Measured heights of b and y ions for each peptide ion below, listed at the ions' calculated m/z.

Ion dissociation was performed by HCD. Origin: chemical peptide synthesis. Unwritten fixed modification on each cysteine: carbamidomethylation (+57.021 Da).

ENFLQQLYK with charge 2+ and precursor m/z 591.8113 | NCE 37
147.113	78	y1
244.093	85	b2
310.176	100	y2
391.161	18	b3
396.734	1	y6^2
423.260	45	y3
504.245	2	b4
551.319	31	y4
679.377	42	y5
792.461	36	y6
939.530	15	y7
1053.573	2	y8

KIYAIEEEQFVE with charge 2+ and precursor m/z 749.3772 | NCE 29
148.060	56	y1
242.186	7	b2
247.129	71	y2
394.197	8	y3
405.250	11	b3
424.232	2	b7^2
476.287	16	b4
488.753	13	b8^2
522.256	4	y4
552.782	15	b9^2
589.371	56	b5
626.316	20	b10^2
651.298	3	y5
675.851	2	b11^2
718.413	18	b6
847.456	33	b7
976.499	24	b8
1104.557	100	b9
1251.626	65	b10
1350.694	4	b11

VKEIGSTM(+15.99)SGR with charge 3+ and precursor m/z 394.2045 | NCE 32
175.119	19	y1
228.171	10	b2
232.140	23	y2
233.608	2	y4^2
284.131	7	y5^2
319.172	100	y3
357.213	12	b3
466.208	42	y4
470.297	3	b4
527.319	4	b5
541.269	1	y10^2
567.255	9	y5
614.351	2	b6
654.288	2	y6
711.309	8	y7
715.398	2	b7
824.393	4	y8
953.436	2	y9

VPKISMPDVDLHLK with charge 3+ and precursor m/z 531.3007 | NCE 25
147.113	8	y1
197.128	8	b2
260.197	8	y2
313.187	2	y5^2
328.694	2	b6^2
362.721	19	y6^2
397.256	4	y3
434.733	17	b8^2
438.307	4	b4
468.761	100	y8^2
510.340	10	y4
534.281	4	y9^2
625.367	37	y5
634.339	10	y11^2
656.380	37	b6
698.387	23	y12^2
723.395	6	b13^2
724.435	21	y6
746.913	71	y13^2
839.462	25	y7
868.460	17	b8
936.515	40	y8
1082.555	4	b10
1154.587	4	y10

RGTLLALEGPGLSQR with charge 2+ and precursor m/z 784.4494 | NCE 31
175.119	66	y1
303.178	7	y2
315.178	4	b3
390.210	7	y3
428.262	6	b4
503.294	4	y4
533.306	4	b11^2
541.346	11	b5
612.383	14	b6
657.368	13	y6
714.389	100	y7
725.467	22	b7
843.432	12	y8
854.509	81	b8
911.531	23	b9
956.516	14	y9
1027.553	22	y10
1065.605	13	b11
1140.637	10	y11
1178.689	16	b12
1265.721	10	b13
1393.780	18	b14
1411.790	24	y14

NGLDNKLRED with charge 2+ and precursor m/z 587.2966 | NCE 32
134.045	28	y1
172.072	61	b2
285.156	49	b3
387.709	22	y6^2
400.183	17	b4
419.188	33	y3
445.222	22	y7^2
501.764	40	y8^2
520.778	25	b9^2
530.275	91	y9^2
532.273	44	y4
660.367	21	y5
774.410	37	y6
889.437	100	y7
1002.521	30	y8

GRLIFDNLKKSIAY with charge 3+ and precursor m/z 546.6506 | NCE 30
182.081	100	y1
214.130	4	b2
253.118	46	y2
327.214	2	b3
351.700	3	b6^2
355.216	4	y6^2
408.722	5	b7^2
411.758	9	y7^2
440.298	27	b4
468.779	21	y8^2
526.293	5	y9^2
581.329	11	y5
587.366	10	b5
593.359	17	b10^2
599.827	5	y10^2
636.875	25	b11^2
693.417	40	b12^2
702.393	48	b6
709.424	21	y6
712.911	3	y12^2
728.935	66	b13^2
816.436	37	b7
929.520	18	b8
1057.615	9	b9

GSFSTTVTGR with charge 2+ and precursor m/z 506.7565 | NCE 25
145.061	10	b2
175.119	2	y1
232.140	11	y2
292.129	10	b3
317.680	3	y6^2
333.188	31	y3
379.161	17	b4
432.257	35	y4
434.730	22	y8^2
480.209	4	b5
533.304	70	y5
634.352	73	y6
721.384	100	y7
868.452	15	y8

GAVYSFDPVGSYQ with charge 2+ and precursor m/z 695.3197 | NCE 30
129.066	3	b2
147.076	100	y1
228.134	62	b3
310.140	55	y2
391.198	9	b4
397.172	5	y3
454.193	22	y4
478.230	8	b5
553.262	4	y5
625.298	4	b6
650.314	73	y6
740.325	8	b7
765.341	24	y7
837.378	2	b8
912.410	3	y8
936.446	6	b9
993.468	2	b10
999.442	5	y9
1080.500	6	b11
1162.505	4	y10
1243.563	1	b12